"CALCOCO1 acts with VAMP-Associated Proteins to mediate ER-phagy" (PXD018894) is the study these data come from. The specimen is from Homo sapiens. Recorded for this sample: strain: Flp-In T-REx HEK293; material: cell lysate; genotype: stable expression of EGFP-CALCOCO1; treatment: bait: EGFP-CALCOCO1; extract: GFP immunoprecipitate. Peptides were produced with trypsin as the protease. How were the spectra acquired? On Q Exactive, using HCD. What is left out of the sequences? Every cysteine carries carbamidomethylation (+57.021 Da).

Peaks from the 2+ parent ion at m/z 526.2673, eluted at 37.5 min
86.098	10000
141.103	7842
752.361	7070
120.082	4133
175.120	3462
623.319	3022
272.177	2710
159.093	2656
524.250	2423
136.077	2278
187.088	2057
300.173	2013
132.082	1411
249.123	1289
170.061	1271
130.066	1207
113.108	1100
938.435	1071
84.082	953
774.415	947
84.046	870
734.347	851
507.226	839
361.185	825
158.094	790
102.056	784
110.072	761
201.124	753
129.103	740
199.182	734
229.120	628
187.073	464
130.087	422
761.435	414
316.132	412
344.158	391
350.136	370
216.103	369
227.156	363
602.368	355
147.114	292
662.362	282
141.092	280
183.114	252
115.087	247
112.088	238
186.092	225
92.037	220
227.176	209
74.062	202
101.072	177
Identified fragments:
- imm(E-H2O), 84.05
- imm(L/I), 86.10
- imm(E), 102.06
- imm(R-NH3), 112.09
- imm(Y), 136.08
- y1-NH3, 158.09
- imm(W), 159.09
- y1, 175.12
- internal GE, 187.07
- internal EV-CO, 201.12
- internal EV, 229.12
- a2, 272.18
- b2, 300.17
- internal WE, 316.13
- y3-NH3, 344.16
- internal YGE, 350.14
- y3, 361.19
- y4-NH3, 507.23
- y4, 524.25
- y5, 623.32
- y6-H2O, 734.35
- y6, 752.36
- y7, 938.44
Rank 1: LWEVYGER
Reliability: confident, 99%
Formula: C49H70N12O14; Monoisotopic mass: 1050.5134 Da; Error: +6.3 ppm; Matched intensity: 61%; Bond coverage: 6 of 7; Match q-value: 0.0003; Protein's organism: Homo sapiens; Observed mass: 1050.520 Da; Order not shown by the fragments: G6-E7